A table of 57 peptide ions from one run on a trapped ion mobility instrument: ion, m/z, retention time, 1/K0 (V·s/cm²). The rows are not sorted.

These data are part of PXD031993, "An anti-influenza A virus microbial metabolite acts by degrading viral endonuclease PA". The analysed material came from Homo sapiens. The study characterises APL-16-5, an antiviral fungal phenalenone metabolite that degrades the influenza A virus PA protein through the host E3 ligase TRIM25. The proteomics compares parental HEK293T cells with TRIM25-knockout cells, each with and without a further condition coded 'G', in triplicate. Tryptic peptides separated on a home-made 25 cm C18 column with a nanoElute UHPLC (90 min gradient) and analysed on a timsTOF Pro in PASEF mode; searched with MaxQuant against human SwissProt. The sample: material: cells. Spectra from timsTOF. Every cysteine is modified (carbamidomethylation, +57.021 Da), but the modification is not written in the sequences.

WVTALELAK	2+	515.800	56.0	0.847
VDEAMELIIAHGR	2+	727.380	51.6	1.055
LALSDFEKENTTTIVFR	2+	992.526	66.5	1.238
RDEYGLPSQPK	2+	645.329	19.7	0.957
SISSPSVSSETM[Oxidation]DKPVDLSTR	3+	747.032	31.9	0.925
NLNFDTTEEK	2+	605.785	26.7	0.933
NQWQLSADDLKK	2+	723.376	35.4	1.027
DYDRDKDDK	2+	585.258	3.7	0.881
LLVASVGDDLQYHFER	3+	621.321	60.8	0.900
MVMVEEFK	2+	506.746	43.5	0.855
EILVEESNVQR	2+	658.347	28.7	0.959
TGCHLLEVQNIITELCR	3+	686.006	76.4	0.882
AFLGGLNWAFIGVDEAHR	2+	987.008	82.7	1.262
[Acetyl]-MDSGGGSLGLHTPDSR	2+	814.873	41.1	1.095
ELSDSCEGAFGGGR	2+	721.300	24.3	0.974
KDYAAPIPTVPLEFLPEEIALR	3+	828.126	87.4	0.950
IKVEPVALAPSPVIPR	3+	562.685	56.9	0.891
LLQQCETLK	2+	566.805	21.8	0.912
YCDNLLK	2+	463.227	25.9	0.865
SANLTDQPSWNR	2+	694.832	29.1	0.973
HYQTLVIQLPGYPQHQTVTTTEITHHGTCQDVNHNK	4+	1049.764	44.1	1.182
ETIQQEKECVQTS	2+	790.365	13.9	1.028
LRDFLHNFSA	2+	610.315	48.4	0.932
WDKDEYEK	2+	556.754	10.5	0.902
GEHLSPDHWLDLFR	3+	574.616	70.3	0.799
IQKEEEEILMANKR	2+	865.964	23.6	1.130
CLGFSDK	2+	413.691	21.8	0.765
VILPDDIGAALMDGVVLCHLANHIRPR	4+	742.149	84.5	0.987
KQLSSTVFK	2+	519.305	16.1	0.871
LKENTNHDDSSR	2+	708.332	3.8	0.957
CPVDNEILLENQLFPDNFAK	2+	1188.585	80.9	1.298
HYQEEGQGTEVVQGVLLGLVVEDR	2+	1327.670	80.8	1.334
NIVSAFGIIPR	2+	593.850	70.9	0.957
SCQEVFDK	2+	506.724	14.6	0.837
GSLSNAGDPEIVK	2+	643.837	26.6	0.962
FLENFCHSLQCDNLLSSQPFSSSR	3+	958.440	71.6	1.021
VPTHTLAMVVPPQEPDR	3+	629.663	43.0	0.827
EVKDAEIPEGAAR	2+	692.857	15.9	0.975
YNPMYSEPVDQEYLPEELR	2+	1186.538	67.4	1.283
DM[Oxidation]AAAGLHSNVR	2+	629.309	10.0	0.977
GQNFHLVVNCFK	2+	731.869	44.4	1.031
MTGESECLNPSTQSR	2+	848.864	17.9	1.045
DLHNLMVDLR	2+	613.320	57.9	0.952
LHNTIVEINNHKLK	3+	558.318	42.3	0.867
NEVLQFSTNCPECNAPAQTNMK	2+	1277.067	44.9	1.316
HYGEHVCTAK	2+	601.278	7.2	0.912
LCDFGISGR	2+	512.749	36.4	0.855
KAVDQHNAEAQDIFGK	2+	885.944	21.1	1.089
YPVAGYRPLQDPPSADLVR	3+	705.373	50.3	0.905
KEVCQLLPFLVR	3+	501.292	68.8	0.810
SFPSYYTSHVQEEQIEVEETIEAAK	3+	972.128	70.2	1.029
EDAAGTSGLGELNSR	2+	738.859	28.1	1.009
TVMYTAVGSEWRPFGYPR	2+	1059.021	63.9	1.252
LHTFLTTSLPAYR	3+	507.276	53.4	0.790
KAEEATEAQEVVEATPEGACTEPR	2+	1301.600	32.8	1.312
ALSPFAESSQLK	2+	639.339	42.9	0.957
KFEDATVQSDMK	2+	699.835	17.4	0.986